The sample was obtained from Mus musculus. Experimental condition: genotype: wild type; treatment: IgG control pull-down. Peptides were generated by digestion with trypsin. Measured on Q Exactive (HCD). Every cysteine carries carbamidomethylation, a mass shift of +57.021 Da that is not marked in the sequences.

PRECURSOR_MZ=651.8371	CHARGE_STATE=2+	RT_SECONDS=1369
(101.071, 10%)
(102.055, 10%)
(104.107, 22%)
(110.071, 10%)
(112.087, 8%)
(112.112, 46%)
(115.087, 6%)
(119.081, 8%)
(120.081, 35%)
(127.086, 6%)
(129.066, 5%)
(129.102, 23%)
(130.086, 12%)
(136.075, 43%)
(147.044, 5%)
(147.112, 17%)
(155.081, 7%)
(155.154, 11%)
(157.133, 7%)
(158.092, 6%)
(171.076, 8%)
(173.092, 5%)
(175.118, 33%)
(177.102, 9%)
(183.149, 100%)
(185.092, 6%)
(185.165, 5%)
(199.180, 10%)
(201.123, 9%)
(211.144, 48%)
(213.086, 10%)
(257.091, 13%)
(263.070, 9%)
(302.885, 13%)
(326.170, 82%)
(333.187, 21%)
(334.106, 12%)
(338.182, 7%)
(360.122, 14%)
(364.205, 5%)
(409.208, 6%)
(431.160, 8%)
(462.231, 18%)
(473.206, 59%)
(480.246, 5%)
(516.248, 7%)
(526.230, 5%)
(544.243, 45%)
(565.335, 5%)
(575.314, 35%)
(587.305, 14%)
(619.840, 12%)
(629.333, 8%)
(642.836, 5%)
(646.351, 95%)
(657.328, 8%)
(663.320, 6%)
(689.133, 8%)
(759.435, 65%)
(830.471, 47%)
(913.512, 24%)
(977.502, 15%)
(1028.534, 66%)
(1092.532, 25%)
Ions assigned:
ion	m/z
y1	175.118
y3	333.187
y4	462.231
y5	575.314
y6	646.351
y7	759.435
y8	830.471
y9	977.502
y10	1092.532
b2	211.144
b3	326.170
b4	473.206
b5	544.243
b6	657.328
y1-NH3	158.092
y9-CH4SO	913.512
y10-CH4SO	1028.534
b4-CH4SO	409.208
b5-CH4SO	480.246
b5-H2O	526.230
a1	112.112
a2	183.149
a5	516.248
a6	629.333
p-CH4SO²⁺	619.840
p-H2O²⁺	642.836
DM(ox) internal	263.070
ADM(ox) internal	334.106
immonium E	102.055
immonium R-NH3	112.087
Call: (+26)-LADM(ox)ALALESAR (confidence 90%)
Modified residues: an acetaldehyde adduct on the N-terminus and oxidation on M4
Calculated mass: 1301.6649 Da
Matched intensity: 71%
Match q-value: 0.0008